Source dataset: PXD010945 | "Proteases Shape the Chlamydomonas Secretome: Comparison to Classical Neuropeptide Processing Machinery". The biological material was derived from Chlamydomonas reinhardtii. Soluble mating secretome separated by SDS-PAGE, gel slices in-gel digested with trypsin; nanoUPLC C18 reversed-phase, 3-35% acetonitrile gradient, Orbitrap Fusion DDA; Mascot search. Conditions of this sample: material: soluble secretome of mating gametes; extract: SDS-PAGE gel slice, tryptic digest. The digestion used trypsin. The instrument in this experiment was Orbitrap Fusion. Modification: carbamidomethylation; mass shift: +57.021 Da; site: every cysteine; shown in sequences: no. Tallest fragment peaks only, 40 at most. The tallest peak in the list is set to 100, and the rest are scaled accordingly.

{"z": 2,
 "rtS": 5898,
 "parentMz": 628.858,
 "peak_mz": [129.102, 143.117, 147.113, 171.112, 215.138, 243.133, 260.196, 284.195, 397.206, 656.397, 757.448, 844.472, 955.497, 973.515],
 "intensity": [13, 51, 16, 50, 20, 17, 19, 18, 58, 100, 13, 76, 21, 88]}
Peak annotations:
147.11,y1 +K
260.20,y2 +I
656.40,y6
757.45,y7 +T
844.47,y8 +S
973.52,y9 +E
171.11,b2 +GL
284.20,b3 +I
129.10,y1-18
955.50,y9-18
143.12,a2
215.14,internal-IE-28
243.13,internal-IE
397.21,internal-PLAD
Putative peptide: GLIESTPLADIK
Match confidence: almost certain
Formula: C56H97N13O19
Explained intensity: 100%
Bond coverage: 7 of 11
From protein: DJ-1/PfpI domain-containing protein (CHLRE_01g004950v5, A8JFZ4)
Position in protein: 81-92
Taxon: Chlamydomonas reinhardtii
Precursor neutral mass: 1255.701 Da